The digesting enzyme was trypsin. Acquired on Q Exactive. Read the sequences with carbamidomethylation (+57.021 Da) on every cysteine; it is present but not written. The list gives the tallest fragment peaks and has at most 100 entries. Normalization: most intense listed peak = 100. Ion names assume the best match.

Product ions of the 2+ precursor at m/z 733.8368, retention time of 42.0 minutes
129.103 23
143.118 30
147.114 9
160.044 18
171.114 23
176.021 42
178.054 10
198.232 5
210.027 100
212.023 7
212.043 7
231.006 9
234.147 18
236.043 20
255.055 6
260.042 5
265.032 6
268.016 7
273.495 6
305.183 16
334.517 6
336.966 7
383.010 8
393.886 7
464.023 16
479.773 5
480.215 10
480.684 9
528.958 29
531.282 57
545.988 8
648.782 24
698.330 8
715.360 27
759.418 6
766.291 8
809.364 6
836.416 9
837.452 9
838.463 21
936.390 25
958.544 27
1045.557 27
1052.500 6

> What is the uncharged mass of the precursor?
1465.659 Da = 2 × (m/z − 1.00728).

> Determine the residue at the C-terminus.
Lysine, K.

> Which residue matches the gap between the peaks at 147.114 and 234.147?
Taking the difference yields 87.033, in agreement with serine (S), residue mass 87.032.

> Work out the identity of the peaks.
147.11 [y1+], 234.15 [y2+], 305.18 [y3+], 531.28 [y5+], 809.36 [y7+], 1052.50 [y9+], 648.78 [y11++], 698.33 [y12++], 171.11 [b2+], 936.39 [b8+], 129.10 [y1-H2O+], 143.12 [a2+]

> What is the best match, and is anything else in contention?
AVEDDKYDPEASK (confident)